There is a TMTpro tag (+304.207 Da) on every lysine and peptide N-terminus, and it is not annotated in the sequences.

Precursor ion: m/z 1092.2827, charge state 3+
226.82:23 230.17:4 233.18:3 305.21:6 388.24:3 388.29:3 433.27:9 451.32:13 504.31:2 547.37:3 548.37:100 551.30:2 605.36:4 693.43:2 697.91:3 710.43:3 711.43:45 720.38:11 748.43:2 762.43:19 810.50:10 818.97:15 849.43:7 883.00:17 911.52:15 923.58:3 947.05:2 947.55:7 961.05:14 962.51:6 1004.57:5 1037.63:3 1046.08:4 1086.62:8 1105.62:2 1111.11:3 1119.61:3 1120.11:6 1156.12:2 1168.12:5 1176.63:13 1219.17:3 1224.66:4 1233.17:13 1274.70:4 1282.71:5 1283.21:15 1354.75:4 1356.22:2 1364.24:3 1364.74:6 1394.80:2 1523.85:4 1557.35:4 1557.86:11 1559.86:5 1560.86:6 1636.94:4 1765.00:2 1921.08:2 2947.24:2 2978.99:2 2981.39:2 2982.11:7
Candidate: QATDELKEIQGVSTENLVYPK
Chance of being right: 99%
Molecular formula: C127[13C]21H243N29[15N]6O46
Monoisotopic mass: 3273.8278 Da
Error: -0.5 ppm
Matched intensity: 78%
Backbone bonds with an ion: 19 of 20
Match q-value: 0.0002
Source protein: Outer membrane beta-barrel domain-containing protein (Bd0829, Q6MPL9)
Position in protein: 142-162
Protein's organism: Bdellovibrio bacteriovorus
Precursor neutral mass: 3273.826 Da
Fragment annotation: 548.37 y2+, 711.43 y3+, 762.43 b8++, 883.00 b10++, 1283.21 b18++ iso1, 911.52 b11++, 818.97 b9++, 961.05 b12++, 1233.17 b17++, 451.32 y1+, 1176.63 b16++, 720.38 b4+, 810.50 y4+, 433.27 b1+, 849.43 b5+, 962.51 b6+, 1120.11 b15++ iso1, 1364.74 b19++ iso1, 305.21 intact tag, 1282.71 b18++, 1004.57 b13++, 1168.12 b16-NH3++, 1354.75 y9+, 1523.85 b8+, 1636.94 b9+, 1224.66 b17-NH3++, 1046.08 b14-H2O++, 605.36 b3+, 923.58 y5+, 1119.61 b15++, 1037.63 y6+, 697.91 b7++, 1364.24 b19++, 693.43 y3-H2O+, 1765.00 b10+, 1921.08 b12+, 504.31 b2+, 1394.80 b7+

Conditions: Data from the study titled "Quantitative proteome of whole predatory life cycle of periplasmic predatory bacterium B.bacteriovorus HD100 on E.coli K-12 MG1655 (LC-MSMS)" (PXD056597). Derived from Bdellovibrio bacteriovorus HD100. Sample details: strain: HD100 and K-12 MG1655; material: cell pellet; genotype: wild type; medium: Ca/HEPES buffer. Enzymatic digestion was performed using trypsin. Measurements were performed with Orbitrap Fusion Lumos as the instrument.